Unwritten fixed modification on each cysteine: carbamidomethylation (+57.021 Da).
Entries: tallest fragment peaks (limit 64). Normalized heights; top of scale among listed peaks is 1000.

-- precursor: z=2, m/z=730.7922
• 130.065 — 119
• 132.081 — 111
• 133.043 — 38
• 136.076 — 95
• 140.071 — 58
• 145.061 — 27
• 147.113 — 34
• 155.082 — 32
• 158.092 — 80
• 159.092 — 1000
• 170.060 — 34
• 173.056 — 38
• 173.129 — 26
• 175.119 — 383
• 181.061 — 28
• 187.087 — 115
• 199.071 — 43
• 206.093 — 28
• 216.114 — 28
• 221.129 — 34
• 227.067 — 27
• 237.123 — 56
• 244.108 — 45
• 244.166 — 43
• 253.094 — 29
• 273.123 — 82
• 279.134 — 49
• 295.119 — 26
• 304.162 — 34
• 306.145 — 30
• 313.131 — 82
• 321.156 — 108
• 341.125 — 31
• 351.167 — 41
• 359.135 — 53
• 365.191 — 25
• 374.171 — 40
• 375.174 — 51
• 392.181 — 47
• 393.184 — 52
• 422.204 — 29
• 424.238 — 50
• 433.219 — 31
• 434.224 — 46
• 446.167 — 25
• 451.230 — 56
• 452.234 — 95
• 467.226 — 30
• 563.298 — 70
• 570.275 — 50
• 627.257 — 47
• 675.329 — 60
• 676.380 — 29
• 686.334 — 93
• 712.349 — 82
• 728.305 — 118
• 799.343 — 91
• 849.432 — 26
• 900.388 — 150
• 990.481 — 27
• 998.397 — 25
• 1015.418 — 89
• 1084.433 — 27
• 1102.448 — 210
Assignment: DGWSDTATCYER (confident, 99%)
Modifications: only the fixed ones
Calculated mass: 1459.5674 Da
Error: +1.7 ppm
Neutral mass: 1459.570 Da
Order taken from the database: D1-G2
Labelled peaks: 159.092 (immonium W), 175.119 (y1), 1102.448 (y9), 900.388 (y7), 728.305 (y5), 136.076 (immonium Y), 799.343 (y6), 1015.418 (y8), 158.092 (y1-NH3), 359.135 (b3), 627.257 (y4), 244.108 (int(GW)), 133.043 (immonium C(cam)), 173.056 (b2), 304.162 (y2), 341.125 (b3-H2O), 467.226 (y3), 216.114 (int(GW-CO)), 1084.433 (y9-H2O), 145.061 (a2), 998.397 (y8-NH3), 446.167 (b4)

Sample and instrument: The sample is from Equus caballus. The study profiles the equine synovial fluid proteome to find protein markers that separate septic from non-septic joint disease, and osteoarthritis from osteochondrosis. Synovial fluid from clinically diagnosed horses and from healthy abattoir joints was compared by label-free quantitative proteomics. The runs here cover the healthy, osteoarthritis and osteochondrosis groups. Digestion: trypsin. Measurements were performed with Q Exactive as the instrument.